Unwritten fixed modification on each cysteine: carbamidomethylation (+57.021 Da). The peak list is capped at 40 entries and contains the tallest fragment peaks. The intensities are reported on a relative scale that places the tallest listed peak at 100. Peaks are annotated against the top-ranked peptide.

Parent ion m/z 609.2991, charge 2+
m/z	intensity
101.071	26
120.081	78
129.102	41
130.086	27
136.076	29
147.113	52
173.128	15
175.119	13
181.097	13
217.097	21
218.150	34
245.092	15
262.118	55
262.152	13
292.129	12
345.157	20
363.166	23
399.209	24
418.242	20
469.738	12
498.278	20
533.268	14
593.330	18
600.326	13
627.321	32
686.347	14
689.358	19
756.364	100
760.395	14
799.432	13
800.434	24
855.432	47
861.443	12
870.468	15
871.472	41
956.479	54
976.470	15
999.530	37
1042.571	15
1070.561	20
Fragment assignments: immonium F (120.081) | y1 (175.119) | b2-NH3 (245.092) | b2 (262.118) | y2 (262.152) | b3-H2O (345.157) | b3 (363.166) | y3 (399.209) | y8-H2O²⁺ (469.738) | y4 (498.278) | y5 (627.321) | y6 (756.364) | y7 (855.432) | y8 (956.479)
Putative IDs: {"FNTVEEVHSR": "secure, 99%"}
Calculated mass: 1216.5836 Da
Explained intensity: 47%
Protein's organism: Homo sapiens
Residues the ladder does not order: F1-N2

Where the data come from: This one is from Homo sapiens. The sample: material: saliva; clinical group: healthy; fraction: 5. Fragmentation mode: HCD.